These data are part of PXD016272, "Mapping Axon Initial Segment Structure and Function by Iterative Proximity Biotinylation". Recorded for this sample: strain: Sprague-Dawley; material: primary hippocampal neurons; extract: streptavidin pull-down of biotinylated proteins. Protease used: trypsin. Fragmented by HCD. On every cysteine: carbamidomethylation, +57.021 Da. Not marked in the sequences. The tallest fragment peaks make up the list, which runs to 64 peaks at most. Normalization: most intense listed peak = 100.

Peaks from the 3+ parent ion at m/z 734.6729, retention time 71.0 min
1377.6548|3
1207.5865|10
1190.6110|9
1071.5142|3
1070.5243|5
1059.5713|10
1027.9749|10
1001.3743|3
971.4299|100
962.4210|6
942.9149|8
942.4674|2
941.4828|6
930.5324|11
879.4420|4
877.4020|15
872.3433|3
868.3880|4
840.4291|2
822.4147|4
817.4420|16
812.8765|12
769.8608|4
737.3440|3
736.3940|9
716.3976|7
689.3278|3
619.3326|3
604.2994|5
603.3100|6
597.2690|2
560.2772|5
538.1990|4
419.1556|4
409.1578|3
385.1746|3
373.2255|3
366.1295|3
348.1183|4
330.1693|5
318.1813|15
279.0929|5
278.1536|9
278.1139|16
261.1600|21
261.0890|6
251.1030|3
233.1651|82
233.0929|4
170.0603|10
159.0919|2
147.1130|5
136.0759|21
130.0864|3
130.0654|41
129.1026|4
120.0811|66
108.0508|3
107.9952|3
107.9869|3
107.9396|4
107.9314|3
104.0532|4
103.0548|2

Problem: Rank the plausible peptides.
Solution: FLGMESCGIHETTFNSIMK
ID confidence: 99%

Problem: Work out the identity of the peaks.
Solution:
m/z 147.11: y(1)
m/z 278.15: y(2)
m/z 840.43: y(7)
m/z 941.48: y(8)
m/z 1070.52: y(9)
m/z 1207.59: y(10)
m/z 604.30: y(10)++
m/z 812.88: y(14)++
m/z 877.40: y(15)++
m/z 942.91: y(16)++
m/z 971.43: y(17)++
m/z 1027.97: y(18)++
m/z 261.16: b(2)
m/z 318.18: b(3)
m/z 129.10: y(1)-H2O
m/z 130.09: y(1)-NH3
m/z 373.23: y(3)-H2O
m/z 822.41: y(7)-H2O
m/z 868.39: y(15)-H2O++
m/z 962.42: y(17)-H2O++
m/z 233.17: a(2)
m/z 261.09: internal ME
m/z 104.05: M immonium
m/z 120.08: F immonium

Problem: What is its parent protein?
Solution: Actin, cytoplasmic 2 (Actg1, P63259), residues 266 to 284; it is shared, with other genes numbering 6.

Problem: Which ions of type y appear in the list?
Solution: y1, y2, y7, y8, y9, y10, y14, y15, y16, y17 and y18.